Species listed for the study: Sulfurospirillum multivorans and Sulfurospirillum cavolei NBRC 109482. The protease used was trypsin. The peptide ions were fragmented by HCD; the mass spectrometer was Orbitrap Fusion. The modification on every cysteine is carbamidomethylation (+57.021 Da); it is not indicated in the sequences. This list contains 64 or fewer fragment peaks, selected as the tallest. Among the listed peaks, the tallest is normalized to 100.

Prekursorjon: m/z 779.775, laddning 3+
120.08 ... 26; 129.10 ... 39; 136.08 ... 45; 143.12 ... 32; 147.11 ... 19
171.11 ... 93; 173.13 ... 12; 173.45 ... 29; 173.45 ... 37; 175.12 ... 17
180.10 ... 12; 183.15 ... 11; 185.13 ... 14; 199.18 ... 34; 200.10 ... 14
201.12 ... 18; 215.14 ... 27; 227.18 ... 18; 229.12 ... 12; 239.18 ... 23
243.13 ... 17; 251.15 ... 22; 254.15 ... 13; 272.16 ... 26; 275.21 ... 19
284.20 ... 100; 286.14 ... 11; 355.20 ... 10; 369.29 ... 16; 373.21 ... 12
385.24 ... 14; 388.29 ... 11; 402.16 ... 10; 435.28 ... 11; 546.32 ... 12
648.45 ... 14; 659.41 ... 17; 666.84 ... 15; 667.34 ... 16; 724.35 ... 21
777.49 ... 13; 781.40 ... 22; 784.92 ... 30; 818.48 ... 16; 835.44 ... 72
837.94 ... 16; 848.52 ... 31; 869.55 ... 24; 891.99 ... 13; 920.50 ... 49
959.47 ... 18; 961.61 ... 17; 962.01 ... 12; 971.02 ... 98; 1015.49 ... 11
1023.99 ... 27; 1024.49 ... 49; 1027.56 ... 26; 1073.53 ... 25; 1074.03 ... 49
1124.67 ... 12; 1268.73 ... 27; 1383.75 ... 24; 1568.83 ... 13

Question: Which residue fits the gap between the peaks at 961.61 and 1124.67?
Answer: Here the gap is 163.06, a match for tyrosine (Y) with its residue mass of 163.06.

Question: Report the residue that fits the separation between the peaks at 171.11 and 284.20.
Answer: The observed gap, 113.09, agrees with the residue mass of leucine or isoleucine (L/I), 113.08.

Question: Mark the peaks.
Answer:
imm F	120.08
y1-H2O	129.10
imm Y	136.08
a2	143.12
y1	147.11
b2	171.11
int. AL	185.13
int. LI-CO	199.18
int. IT	215.14
int. LI	227.18
int. ITG-H2O	254.15
int. ITG	272.16
y2	275.21
b3	284.20
int. TGIT	373.21
int. LITG	385.24
y3	388.29
int. TGQD	402.16
y5	648.45
y6	777.49
y14++	784.92
y15++	835.44
y7	848.52
y16++	891.99
y17++	920.50
y8	961.61
y18-H2O++	962.01
y18++	971.02
y19++	1027.56
y9	1124.67
y11	1268.73
y12	1383.75
y14	1568.83

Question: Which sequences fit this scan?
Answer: VALITGITGQDGSYLAEFLLKK [99%]